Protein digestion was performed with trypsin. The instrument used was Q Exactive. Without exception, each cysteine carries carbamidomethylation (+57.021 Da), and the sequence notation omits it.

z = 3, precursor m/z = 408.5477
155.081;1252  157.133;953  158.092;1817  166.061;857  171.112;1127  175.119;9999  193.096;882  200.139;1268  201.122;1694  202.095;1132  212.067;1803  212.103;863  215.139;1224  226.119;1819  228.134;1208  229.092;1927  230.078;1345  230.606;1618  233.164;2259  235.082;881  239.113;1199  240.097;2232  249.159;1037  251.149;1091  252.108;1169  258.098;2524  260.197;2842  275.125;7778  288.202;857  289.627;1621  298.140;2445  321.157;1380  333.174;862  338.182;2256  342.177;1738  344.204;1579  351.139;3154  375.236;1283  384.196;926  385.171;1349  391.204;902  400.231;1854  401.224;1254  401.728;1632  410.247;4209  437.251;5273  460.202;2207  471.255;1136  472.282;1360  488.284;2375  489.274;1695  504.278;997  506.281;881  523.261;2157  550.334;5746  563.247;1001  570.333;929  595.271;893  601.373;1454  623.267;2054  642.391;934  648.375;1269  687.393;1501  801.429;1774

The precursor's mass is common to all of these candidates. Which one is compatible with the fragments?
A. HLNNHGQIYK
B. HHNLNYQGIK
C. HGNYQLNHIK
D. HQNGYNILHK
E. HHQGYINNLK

Chosen: E (HHQGYINNLK). Matching b and y ions: 1 for A, 2 for B, 1 for C, 0 for D and 7 for E.

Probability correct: 99%
Peak identities:
b3²⁺	202.095
b4²⁺	230.606
y2	260.197
b2	275.125
b3-H2O	385.171
b4	460.202
y4-NH3	471.255
y4	488.284
a5	595.271
b5	623.267